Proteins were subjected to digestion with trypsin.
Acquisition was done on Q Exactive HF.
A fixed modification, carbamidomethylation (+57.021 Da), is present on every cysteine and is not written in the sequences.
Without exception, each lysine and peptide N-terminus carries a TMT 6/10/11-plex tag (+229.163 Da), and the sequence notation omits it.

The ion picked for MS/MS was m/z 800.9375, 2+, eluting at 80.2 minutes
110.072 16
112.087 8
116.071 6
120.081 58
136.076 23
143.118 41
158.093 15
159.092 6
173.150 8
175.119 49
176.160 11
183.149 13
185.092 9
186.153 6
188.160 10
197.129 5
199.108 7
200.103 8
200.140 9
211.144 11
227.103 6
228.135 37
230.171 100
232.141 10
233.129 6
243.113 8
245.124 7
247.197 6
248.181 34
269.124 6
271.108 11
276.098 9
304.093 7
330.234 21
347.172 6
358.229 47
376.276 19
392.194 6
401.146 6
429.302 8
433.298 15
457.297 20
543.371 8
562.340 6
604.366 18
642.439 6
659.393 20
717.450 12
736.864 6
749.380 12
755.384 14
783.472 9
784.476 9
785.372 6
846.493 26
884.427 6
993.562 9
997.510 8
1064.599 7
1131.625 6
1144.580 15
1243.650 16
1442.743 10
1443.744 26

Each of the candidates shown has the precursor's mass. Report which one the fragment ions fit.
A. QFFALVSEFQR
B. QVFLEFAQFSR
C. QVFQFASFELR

B, peptide QVFLEFAQFSR. Matching the b and y ions to the spectrum gives 3 for A, 13 for B and 7 for C.

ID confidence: 99%
Peaks accounted for:
112.09 immonium R-NH3
120.08 immonium F
158.09 y1-NH3
175.12 y1
230.17 whole tag
245.12 y2-NH3
330.23 a1
347.17 int FAQ
358.23 b1
392.19 y3-NH3
429.30 a2
457.30 b2
604.37 b3
717.45 b4
755.38 y6
846.49 b5
884.43 y7
993.56 b6
997.51 y8
1064.60 b7
1144.58 y9
1243.65 y10